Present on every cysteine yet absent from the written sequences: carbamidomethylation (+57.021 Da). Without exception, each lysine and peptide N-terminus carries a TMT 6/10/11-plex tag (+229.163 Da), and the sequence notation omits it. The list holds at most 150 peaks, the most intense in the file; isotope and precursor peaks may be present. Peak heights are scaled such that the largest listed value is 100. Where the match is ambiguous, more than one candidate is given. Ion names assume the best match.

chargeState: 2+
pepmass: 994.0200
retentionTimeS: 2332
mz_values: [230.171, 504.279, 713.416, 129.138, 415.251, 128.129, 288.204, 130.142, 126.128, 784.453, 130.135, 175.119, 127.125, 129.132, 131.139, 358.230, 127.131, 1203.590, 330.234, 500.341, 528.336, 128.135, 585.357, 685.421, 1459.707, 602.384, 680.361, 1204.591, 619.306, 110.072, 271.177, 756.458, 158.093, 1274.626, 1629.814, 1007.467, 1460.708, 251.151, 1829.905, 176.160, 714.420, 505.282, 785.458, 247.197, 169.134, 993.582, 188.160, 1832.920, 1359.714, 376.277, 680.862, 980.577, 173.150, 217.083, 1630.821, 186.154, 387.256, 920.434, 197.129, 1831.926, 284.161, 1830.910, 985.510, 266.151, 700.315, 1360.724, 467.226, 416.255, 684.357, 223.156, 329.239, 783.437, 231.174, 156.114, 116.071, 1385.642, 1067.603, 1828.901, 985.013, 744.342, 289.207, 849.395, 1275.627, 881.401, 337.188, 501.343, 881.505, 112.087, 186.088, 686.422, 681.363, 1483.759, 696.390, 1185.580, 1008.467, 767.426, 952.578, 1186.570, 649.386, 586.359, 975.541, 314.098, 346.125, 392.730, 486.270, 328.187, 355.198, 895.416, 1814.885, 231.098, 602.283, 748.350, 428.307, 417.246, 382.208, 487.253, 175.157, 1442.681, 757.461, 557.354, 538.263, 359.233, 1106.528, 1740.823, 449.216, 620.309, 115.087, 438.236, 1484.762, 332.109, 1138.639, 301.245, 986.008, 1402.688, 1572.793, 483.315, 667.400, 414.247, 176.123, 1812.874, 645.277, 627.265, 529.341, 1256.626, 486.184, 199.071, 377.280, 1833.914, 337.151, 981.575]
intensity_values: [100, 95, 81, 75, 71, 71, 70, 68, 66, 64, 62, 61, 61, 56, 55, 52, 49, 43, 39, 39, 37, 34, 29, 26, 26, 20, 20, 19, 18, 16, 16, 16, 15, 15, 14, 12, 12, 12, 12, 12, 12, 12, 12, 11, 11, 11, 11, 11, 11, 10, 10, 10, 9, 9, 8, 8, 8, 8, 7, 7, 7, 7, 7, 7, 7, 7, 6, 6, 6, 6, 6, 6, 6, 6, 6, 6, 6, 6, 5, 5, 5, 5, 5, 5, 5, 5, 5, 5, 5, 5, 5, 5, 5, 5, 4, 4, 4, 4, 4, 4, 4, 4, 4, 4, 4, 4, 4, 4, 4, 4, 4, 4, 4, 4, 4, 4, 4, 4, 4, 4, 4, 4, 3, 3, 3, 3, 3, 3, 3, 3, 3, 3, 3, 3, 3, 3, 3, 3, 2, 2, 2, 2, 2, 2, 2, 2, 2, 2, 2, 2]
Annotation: y1 175.119, y2 288.204, y3 417.246, y4 504.279, y5 619.306, y6 748.350, y7 849.395, y8 920.434, y9 1007.467, y10 1106.528, y11 1203.590, y12 1274.626, y13 1402.688, y14 1459.707, y15 1572.793, y16 1629.814, b1 358.230, b2 415.251, b3 528.336, b4 585.357, b5 713.416, b6 784.453, b7 881.505, b8 980.577, b9 1067.603, b10 1138.639, b13 1483.759, y1-NH3 158.093, y2-NH3 271.177, y4-H2O 486.270, y4-NH3 487.253, y5-NH3 602.283, y11-H2O 1185.580, y12-H2O 1256.626, y14-NH3 1442.681, b5-NH3 696.390, b6-NH3 767.426, a1 330.234, a2 387.256, a3 500.341, a5 685.421, a6 756.458, a8 952.578, precursor-H2O++ 985.013, internal PV-CO 169.134, internal GQ 186.088, internal PV 197.129, internal SE-H2O 199.071, internal SE 217.083, internal TE 231.098, internal PVS-H2O 266.151, internal PVS 284.161, internal EDS-H2O 314.098, internal EDS 332.109, internal TED 346.125, internal APVS 355.198, imm. R-NH3 112.087, intact tag 230.171, reporter ion 126.128, reporter ion 127.125, reporter ion 127.131, reporter ion 128.129, reporter ion 128.135, reporter ion 129.132, reporter ion 129.138, reporter ion 130.135, reporter ion 130.142, reporter ion 131.139, y1 iso1 176.123, intact tag iso1 231.174, y2 iso1 289.207, b1 iso1 359.233, b2 iso1 416.255, a3 iso1 501.343, y4 iso1 505.282, b3 iso1 529.341, b4 iso1 586.359, y5 iso1 620.309, a5 iso1 686.422, b5 iso1 714.420, a6 iso1 757.461, b6 iso1 785.458, b8 iso1 981.575, precursor-H2O++ iso1 985.510, precursor-H2O++ iso2 986.008, y9 iso1 1008.467, y11 iso1 1204.591, y12 iso1 1275.627, y14 iso1 1460.708, b13 iso1 1484.762, y16 iso1 1630.821
Possible identities:
1) QGIGQAPVSATEDSEIR	firm, 99%
Modifications: only the fixed ones; Molecular formula: C80[13C]4H140N23[15N]O31; Calculated monoisotopic mass: 1986.0221 Da; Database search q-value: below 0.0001; Organism: Mus musculus; Observed mass: 1986.025 Da; Order not fixed by the main ion series: none

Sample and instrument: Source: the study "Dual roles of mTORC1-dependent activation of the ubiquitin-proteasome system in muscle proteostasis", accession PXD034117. The biological source of the sample is Mus musculus. Sample details: material: skeletal muscle. Proteins were digested with trypsin. Data acquired on Q Exactive HF.